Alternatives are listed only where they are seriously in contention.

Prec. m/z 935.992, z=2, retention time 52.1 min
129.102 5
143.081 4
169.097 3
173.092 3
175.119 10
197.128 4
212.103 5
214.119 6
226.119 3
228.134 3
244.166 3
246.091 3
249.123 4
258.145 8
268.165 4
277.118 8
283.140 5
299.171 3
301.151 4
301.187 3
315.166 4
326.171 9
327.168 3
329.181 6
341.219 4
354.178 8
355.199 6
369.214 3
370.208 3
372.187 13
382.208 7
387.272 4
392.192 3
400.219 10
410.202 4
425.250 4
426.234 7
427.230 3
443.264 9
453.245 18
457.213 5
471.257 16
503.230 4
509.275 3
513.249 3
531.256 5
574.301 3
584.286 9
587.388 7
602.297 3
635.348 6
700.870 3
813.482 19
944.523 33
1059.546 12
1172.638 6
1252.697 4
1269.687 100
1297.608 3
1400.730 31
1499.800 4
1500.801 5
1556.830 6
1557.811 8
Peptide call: AAATGVMPLDMPESILVR [99%]
Mods: none; Molecular formula: C81H139N21O25S2; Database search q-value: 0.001; Peptide ends: one end was not made by the enzyme; Order not shown by the fragments: P12-E13, S14-I15, L16-V17
Identified fragments: b2 143.08, internal-AT 173.09, y1 175.12, b3 214.12, internal-TGV 258.15, internal-AATG 301.15, b4 315.17, internal-PLD 326.17, internal-ATGV 329.18, b5-H2O 354.18, b5 372.19, y3 387.27, a6 443.26, b6-H2O 453.25, internal-MPLD 457.21, b6 471.26, a7 574.30, b7-H2O 584.29, y5 587.39, b7 602.30, y11++ 635.35, y12++ 700.87, y7 813.48, y8 944.52, y9 1059.55, y10 1172.64, y11 1269.69, y12 1400.73, y13 1499.80, y13 isotope 1500.80, y14 1556.83

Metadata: The protease here was trypsin. Data acquired on Q Exactive.